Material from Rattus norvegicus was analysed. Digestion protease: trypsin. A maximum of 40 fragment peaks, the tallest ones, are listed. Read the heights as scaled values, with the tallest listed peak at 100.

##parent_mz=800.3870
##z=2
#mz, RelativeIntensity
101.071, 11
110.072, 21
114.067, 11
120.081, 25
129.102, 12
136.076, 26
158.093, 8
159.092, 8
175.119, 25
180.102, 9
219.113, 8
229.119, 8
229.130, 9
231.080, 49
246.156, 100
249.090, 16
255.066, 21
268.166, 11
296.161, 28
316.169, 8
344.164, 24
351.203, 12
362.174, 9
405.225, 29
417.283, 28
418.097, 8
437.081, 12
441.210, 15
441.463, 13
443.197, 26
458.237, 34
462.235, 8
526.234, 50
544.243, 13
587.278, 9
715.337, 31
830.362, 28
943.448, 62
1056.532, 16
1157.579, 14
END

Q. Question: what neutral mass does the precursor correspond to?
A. Multiplying (m/z − 1.00728) by 2 gives a neutral mass of 1598.759 Da.

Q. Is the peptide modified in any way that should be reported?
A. Yes, it bears cyclisation to pyroglutamate on the N-terminus and oxidation on M4.

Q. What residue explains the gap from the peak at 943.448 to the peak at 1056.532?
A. For a gap of 113.084, the match is leucine or isoleucine (L/I), with residue mass 113.084.

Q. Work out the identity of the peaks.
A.
- y2, 246.156
- y8, 943.448
- b5-18, 526.234
- int(M(ox)T-18), 231.080
- y4, 458.237
- y6, 715.337
- b3, 296.161
- y7, 830.362
- b4, 443.197
- y1, 175.119
- int(IM(ox)T-18), 344.164
- y9, 1056.532
- int(M(ox)T), 249.090
- y4-17, 441.210
- y10, 1157.579
- b5, 544.243
- a3, 268.166
- Q immonium, 101.071
- y5, 587.278
- int(IM(ox)T), 362.174
- y2-17, 229.130
- int(LD), 229.119
- y1-17, 158.093

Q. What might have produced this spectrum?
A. {"(pyro)-QAIM(ox)TILDQEPDAR": 0.99}

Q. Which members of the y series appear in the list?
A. y1, y2, y4, y5, y6, y7, y8, y9 and y10.

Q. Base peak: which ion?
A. mz=246.156; ion=y2; description=the last 2 residues (AR), charge 1+